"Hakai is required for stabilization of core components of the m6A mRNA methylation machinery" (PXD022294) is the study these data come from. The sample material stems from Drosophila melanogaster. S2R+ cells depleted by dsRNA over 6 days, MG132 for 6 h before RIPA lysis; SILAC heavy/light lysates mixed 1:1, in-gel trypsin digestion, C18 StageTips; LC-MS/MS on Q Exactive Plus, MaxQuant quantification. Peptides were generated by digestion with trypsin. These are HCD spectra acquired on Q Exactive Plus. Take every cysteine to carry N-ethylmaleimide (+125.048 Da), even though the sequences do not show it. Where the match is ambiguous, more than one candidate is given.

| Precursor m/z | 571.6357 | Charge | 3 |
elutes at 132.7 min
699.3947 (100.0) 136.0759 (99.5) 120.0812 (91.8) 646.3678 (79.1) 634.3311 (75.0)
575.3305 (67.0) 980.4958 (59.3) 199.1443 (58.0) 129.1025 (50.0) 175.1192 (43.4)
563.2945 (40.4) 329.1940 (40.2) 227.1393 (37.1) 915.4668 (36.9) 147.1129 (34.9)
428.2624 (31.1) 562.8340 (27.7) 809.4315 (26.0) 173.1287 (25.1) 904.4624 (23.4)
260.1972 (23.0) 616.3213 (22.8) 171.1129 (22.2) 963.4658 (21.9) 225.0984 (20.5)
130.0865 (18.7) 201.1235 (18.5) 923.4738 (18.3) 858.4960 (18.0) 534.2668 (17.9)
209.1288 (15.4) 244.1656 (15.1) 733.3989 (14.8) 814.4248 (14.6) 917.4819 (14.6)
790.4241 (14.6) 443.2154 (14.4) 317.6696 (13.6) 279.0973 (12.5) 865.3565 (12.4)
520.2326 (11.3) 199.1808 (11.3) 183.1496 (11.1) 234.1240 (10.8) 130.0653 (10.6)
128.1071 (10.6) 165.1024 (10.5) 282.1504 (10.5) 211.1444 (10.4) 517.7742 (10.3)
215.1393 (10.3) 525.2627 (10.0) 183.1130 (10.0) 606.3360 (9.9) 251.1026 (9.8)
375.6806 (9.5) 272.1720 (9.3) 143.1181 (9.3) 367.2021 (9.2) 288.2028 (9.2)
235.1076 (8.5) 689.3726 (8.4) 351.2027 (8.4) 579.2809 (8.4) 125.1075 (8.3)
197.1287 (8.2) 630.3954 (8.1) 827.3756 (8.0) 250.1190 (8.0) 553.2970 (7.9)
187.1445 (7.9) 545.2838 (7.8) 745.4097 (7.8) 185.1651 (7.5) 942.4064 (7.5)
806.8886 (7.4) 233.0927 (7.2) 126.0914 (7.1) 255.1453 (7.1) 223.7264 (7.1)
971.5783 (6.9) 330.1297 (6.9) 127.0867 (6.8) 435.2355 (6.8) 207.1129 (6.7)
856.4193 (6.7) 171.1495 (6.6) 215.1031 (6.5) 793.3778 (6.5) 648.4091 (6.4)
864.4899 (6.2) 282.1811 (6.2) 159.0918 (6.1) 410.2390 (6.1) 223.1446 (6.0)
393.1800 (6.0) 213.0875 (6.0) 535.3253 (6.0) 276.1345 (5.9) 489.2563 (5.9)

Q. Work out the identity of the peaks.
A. 120.0812 = imm(F), 136.0759 = imm(Y), 143.1181 = internal AV-CO, 165.1024 = y3 2+, 171.1129 = internal AV, 175.1192 = y1, 183.1496 = internal PL-CO, 207.1129 = internal YA-CO, 211.1444 = internal PL, 225.0984 = b2, 235.1076 = internal YA, 255.1453 = y2-NH3, 272.1720 = y2, 282.1504 = b6 2+, 282.1811 = internal PLA, 317.6696 = b7 2+, 329.1940 = y3, 367.2021 = b8 2+, 410.2390 = internal PLAGA, 428.2624 = y4, 435.2355 = b4, 525.2627 = b11-H2O 2+, 534.2668 = b11 2+, 545.2838 = b6-H2O, 563.2945 = b6, 575.3305 = y5, 606.3360 = a7, 616.3213 = b7-H2O, 634.3311 = b7, 646.3678 = y6, 733.3989 = b8, 790.4241 = b9, 809.4315 = y7, 904.4624 = b10, 923.4738 = y8, 963.4658 = y9-NH3, 980.4958 = y9

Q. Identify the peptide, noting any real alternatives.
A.
* HSPLAGAVGNYAFVGPR, probability 99%